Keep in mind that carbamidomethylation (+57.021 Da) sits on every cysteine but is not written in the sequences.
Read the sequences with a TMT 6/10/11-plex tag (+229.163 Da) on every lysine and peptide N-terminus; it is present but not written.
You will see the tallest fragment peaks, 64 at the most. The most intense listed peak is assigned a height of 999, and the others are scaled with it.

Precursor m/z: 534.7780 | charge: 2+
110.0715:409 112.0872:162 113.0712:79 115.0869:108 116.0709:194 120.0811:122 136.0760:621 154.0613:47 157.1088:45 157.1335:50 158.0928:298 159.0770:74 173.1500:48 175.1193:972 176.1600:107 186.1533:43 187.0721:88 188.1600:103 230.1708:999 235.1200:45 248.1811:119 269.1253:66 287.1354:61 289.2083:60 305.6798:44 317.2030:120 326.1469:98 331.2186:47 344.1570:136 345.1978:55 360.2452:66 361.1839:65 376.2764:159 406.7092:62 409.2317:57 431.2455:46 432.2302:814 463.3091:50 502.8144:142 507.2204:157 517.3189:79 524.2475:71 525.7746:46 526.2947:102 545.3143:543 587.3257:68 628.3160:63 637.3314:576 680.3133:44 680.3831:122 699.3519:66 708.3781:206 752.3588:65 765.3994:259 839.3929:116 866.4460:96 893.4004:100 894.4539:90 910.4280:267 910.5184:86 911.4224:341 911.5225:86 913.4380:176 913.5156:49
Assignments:
y1 +R: 175.1193
y3 +GE: 361.1839
y4 +Y: 524.2475
y5 +L: 637.3314
y6 +D: 752.3588
b1 +S: 317.2030
b2 +D: 432.2302
b3 +L: 545.3143
b4 +Y: 708.3781
b5 +G: 765.3994
y1-H2O: 157.1088
y1-NH3: 158.0928
y2-NH3: 287.1354
y3-NH3: 344.1570
y4-NH3: 507.2204
a1: 289.2083
a3: 517.3189
a4: 680.3831
prec-H2O++: 525.7746
int(GE-CO): 159.0770
int(GE): 187.0721
imm. R-NH3: 112.0872
imm. Y: 136.0760
whole tag: 230.1708
Interpretation: SDLYGER [near certain, 99%]
Mods: only the fixed ones
Formula: C43[13C]4H74N11[15N]O16
Monoisotopic mass: 1067.5450 Da
Intensity explained: 62%
Bonds covered: 6 of 6
Protein match: Ketol-acid reductoisomerase, mitochondrial (ILV5, P06168)
Protein's organism: Saccharomyces cerevisiae

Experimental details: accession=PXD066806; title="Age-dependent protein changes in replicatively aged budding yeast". The sample was obtained from Saccharomyces cerevisiae. Sample details: strain: BY4743 (diploid); material: isolated nuclei. Digestion was done with trypsin. Acquisition was done on Q Exactive.